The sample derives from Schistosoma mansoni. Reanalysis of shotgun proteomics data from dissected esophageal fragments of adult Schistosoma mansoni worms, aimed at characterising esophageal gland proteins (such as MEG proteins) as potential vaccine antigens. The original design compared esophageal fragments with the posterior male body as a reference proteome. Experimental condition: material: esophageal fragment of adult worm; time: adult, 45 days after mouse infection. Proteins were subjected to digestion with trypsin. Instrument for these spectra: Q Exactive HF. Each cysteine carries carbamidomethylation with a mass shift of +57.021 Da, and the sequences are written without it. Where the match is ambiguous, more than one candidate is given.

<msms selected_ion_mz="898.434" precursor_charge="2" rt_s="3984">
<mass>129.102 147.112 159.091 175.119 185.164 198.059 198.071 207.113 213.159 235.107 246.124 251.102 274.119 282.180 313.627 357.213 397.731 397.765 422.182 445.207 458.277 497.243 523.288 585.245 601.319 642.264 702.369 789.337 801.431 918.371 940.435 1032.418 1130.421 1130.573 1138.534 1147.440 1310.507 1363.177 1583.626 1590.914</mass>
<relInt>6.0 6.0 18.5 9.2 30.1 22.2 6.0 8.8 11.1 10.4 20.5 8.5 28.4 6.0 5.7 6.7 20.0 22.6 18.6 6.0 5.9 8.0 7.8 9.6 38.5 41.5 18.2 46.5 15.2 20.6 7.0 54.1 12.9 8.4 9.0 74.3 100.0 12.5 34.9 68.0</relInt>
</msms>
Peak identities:
mz,ion
129.102,y1-18
147.112,y1
207.113,a2
235.107,b2
357.213,y3-18
601.319,y5
702.369,y6
801.431,y7
Leading candidate: SFLCEMNIVTPEEVK - good, 90%
Backbone bonds with an ion: 5 of 14
Protein: Translation factor sui1, putative (G4LUB6)
Position in protein: 89-103
Protein's organism: Schistosoma mansoni
Neutral mass: 1794.853 Da
Stretches of unproven order: S1-F2, L3-I8, P11-V14
Another precursor seems to contribute: LVSWYDNEFGYSCR, charge 2, m/z 898.39; its peaks: y1 175.119, b2 213.159, y3 422.182, y4 585.245, y5 642.264, y6 789.337, y7 918.371, y8 1032.418, y9 1147.440, y10 1310.507, y12 1583.626